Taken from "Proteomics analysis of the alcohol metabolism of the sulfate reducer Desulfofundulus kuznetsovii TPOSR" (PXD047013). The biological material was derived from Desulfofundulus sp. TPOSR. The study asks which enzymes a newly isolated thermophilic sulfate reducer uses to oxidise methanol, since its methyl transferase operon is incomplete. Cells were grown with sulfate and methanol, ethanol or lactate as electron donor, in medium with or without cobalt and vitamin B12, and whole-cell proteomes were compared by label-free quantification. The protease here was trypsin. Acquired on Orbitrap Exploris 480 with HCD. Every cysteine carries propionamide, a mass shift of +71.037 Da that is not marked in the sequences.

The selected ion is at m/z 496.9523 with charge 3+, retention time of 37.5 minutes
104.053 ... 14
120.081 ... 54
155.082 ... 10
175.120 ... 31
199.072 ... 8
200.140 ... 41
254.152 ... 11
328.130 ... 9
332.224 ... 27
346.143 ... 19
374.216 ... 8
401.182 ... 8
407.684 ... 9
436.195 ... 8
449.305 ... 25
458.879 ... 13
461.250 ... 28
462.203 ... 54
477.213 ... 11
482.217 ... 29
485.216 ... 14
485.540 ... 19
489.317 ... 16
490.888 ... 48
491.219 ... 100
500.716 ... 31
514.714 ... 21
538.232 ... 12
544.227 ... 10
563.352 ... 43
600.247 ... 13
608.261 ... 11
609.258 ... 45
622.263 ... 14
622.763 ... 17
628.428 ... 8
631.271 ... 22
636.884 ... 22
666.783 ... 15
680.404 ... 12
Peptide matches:
- ESFMPGVLLAIRR: 0.99
Mods: none
Calculated monoisotopic mass: 1487.8283 Da
Precursor error: +4.6 ppm
Matched intensity: 29%
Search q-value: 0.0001
Protein: 4-hydroxy-tetrahydrodipicolinate reductase (dapB, A0A1M6B6A5)
Neutral mass: 1487.835 Da
Order not fixed by the main ion series: M4-P5, G6-L8, L9-R12
Fragment assignments: 104.053 -> immonium M | 120.081 -> immonium F | 175.120 -> y1 | 199.072 -> b2-H2O | 254.152 -> int(PGV) | 346.143 -> b3-H2O | 449.305 -> y8++ | 489.317 -> y9-NH3++ | 563.352 -> y10++ | 628.428 -> y5 | 636.884 -> y11++ | 680.404 -> y12++